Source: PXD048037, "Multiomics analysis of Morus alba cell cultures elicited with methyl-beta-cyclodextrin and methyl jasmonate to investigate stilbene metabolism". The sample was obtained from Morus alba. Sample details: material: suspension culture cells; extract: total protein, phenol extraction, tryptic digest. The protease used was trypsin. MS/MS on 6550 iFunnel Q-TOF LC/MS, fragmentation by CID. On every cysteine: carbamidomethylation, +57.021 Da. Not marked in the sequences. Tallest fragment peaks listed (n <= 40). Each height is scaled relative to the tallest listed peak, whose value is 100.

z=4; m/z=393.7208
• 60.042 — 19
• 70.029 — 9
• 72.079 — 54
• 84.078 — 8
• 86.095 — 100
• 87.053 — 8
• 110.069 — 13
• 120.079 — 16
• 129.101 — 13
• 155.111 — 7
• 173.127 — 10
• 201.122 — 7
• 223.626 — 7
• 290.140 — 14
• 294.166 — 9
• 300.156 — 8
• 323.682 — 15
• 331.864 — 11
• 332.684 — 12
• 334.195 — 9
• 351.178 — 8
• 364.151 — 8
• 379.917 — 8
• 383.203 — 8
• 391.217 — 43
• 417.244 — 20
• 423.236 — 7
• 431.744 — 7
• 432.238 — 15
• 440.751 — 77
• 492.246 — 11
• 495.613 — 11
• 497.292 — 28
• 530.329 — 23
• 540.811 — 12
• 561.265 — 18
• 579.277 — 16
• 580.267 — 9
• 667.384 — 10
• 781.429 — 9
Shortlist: {"SKFESLVNHLIER": "99%"}
PTMs: none
Elemental formula: C70H114N20O21
Matched intensity: 80%
Cleavages seen: 8 of 12
Peak identities:
417.244	y3
530.329	y4
667.384	y5
334.195	y5(2+)
781.429	y6
391.217	y6(2+)
440.751	y7(2+)
294.166	y7(3+)
497.292	y8(2+)
331.864	y8(3+)
540.811	y9(2+)
495.613	y12(3+)
492.246	b4
579.277	b5
290.140	b5(2+)
431.744	y7-H2O(2+)
432.238	y7-NH3(2+)
561.265	b5-H2O
173.127	int(SL-CO)
201.122	int(SL)
351.178	int(VNH)
364.151	int(FES)
72.079	V immonium
86.095	L/I immonium
110.069	H immonium
120.079	F immonium